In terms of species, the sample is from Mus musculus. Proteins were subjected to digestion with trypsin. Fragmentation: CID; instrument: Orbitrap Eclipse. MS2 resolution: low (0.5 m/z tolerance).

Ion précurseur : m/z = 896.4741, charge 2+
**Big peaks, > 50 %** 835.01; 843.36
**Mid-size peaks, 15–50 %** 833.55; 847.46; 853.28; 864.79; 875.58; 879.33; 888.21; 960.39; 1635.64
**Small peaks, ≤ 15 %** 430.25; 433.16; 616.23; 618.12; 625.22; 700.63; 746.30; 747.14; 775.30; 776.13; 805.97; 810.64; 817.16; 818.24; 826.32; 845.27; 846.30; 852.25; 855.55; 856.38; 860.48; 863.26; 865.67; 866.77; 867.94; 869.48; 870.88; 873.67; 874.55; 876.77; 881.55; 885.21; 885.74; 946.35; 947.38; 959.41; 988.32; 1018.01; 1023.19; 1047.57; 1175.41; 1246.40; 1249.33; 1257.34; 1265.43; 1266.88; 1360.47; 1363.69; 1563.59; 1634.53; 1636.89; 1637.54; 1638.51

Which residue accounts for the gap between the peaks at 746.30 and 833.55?
Here the gap is 87.25, a match for serine (S) with its residue mass of 87.03.

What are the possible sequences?
[TMT6plex]-AENC[Carbamidomethyl]AALSGAANGK[TMT6plex] (confidence 0.99)

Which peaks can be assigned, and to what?
- 433.16: y2
- 746.30: y6
- 833.55: y7
- 625.22: y11++
- 430.25: b2
- 775.30: b5
- 846.30: b6
- 959.41: b7
- 747.14: y6 M+1

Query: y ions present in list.
y2, y6, y7 and y11.